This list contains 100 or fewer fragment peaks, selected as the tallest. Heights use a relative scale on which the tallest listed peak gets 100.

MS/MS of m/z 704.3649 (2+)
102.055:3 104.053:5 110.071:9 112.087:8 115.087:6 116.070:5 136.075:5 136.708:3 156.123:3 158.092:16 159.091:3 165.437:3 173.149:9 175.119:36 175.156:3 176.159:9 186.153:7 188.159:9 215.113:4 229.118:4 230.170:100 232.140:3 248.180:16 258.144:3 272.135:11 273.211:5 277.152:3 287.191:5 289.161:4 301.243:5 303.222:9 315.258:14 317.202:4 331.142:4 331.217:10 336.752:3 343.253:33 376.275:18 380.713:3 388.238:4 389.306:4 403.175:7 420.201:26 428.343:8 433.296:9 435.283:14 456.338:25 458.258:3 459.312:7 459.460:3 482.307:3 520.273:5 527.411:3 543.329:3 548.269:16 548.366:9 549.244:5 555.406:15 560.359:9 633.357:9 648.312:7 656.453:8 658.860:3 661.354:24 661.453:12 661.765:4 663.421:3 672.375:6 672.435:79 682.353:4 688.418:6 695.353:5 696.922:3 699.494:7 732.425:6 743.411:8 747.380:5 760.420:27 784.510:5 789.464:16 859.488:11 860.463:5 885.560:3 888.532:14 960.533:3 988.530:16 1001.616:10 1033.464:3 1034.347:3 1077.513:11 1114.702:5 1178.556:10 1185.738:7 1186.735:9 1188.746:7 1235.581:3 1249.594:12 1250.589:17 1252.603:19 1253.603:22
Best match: [TMT6plex]-TGC[Carbamidomethyl]LVVEMGGR (99%)
Modified residues: a TMT 6/10/11-plex tag on the N-terminus and carbamidomethylation on C3
Formula: C55[13C]4H103N16[15N]O18S2
Calculated monoisotopic mass: 1406.7213 Da
Bonds covered: 10 of 10
From protein: Large ribosomal subunit protein uL16m (Mrpl16, Q99N93)
Residues: 156-166
Species: Mus musculus
Fragment annotation: 175.119 -> y1; 232.140 -> y2; 289.161 -> y3; 420.201 -> y4; 549.244 -> y5; 648.312 -> y6; 747.380 -> y7; 860.463 -> y8; 1077.513 -> y10; 331.217 -> b1; 388.238 -> b2; 548.269 -> b3; 661.354 -> b4; 760.420 -> b5; 859.488 -> b6; 988.530 -> b7; 158.092 -> y1-NH3; 215.113 -> y2-NH3; 272.135 -> y3-NH3; 403.175 -> y4-NH3; 303.222 -> a1; 520.273 -> a3; 633.357 -> a4; 732.425 -> a5; 960.533 -> a7; 331.142 -> GC[Carbamidomethyl]L internal; 102.055 -> immonium E; 104.053 -> immonium M; 112.087 -> immonium R-NH3; 230.170 -> whole tag

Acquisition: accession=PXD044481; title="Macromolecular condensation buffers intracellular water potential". Taxonomy: Mus musculus. Conditions of this sample: material: primary lung fibroblasts; tmt channels: control, hypoosmotic, hyperosmotic, low temperature, high temperature (duplicates) mixed in one run. Digestion was done with trypsin. Acquired on Q Exactive with HCD.